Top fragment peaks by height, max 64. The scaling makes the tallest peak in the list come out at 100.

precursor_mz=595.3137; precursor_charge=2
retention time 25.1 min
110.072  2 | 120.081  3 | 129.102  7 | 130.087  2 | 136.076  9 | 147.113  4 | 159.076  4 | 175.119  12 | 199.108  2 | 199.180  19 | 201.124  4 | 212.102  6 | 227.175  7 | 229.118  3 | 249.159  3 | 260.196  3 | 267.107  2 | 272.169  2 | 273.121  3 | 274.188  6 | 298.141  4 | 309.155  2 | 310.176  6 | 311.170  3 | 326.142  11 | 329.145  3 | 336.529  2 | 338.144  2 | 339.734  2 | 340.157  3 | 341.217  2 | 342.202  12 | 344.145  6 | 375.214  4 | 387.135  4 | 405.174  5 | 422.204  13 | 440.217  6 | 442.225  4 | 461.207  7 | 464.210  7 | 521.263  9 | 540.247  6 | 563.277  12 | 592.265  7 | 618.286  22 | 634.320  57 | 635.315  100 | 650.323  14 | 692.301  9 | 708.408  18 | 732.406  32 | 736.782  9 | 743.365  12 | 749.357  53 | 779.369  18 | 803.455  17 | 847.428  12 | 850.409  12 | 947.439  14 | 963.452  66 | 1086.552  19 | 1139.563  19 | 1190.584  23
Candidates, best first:
* LLDVNPNNYK 0.99
Matched intensity: 41%; Bonds covered: 6 of 9; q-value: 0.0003; Organism: Chlamydomonas reinhardtii
Assignments:
110.072  2 (?) | 120.081  3 (?) | 129.102  7 (y1-H2O) | 130.087  2 (y1-NH3) | 136.076  9 (immonium Y) | 147.113  4 (y1) | 159.076  4 (?) | 175.119  12 (?) | 199.108  2 (?) | 199.180  19 (a2) | 201.124  4 (?) | 212.102  6 (?) | 227.175  7 (b2) | 229.118  3 (?) | 249.159  3 (?) | 260.196  3 (?) | 267.107  2 (?) | 272.169  2 (?) | 273.121  3 (?) | 274.188  6 (?) | 298.141  4 (?) | 309.155  2 (?) | 310.176  6 (y2) | 311.170  3 (int. VNP) | 326.142  11 (?) | 329.145  3 (int. DVN) | 336.529  2 (?) | 338.144  2 (?) | 339.734  2 (?) | 340.157  3 (?) | 341.217  2 (?) | 342.202  12 (b3) | 344.145  6 (?) | 375.214  4 (?) | 387.135  4 (?) | 405.174  5 (?) | 422.204  13 (?) | 440.217  6 (?) | 442.225  4 (?) | 461.207  7 (?) | 464.210  7 (?) | 521.263  9 (?) | 540.247  6 (?) | 563.277  12 (?) | 592.265  7 (?) | 618.286  22 (y5-NH3) | 634.320  57 (?) | 635.315  100 (y5) | 650.323  14 (?) | 692.301  9 (?) | 708.408  18 (?) | 732.406  32 (?) | 736.782  9 (?) | 743.365  12 (?) | 749.357  53 (y6) | 779.369  18 (?) | 803.455  17 (?) | 847.428  12 (?) | 850.409  12 (?) | 947.439  14 (?) | 963.452  66 (y8) | 1086.552  19 (?) | 1139.563  19 (?) | 1190.584  23 (?)

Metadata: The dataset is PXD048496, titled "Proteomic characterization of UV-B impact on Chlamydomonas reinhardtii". The sample material stems from Chlamydomonas reinhardtii. The proteins had been digested by trypsin. MS instrument: Q Exactive HF.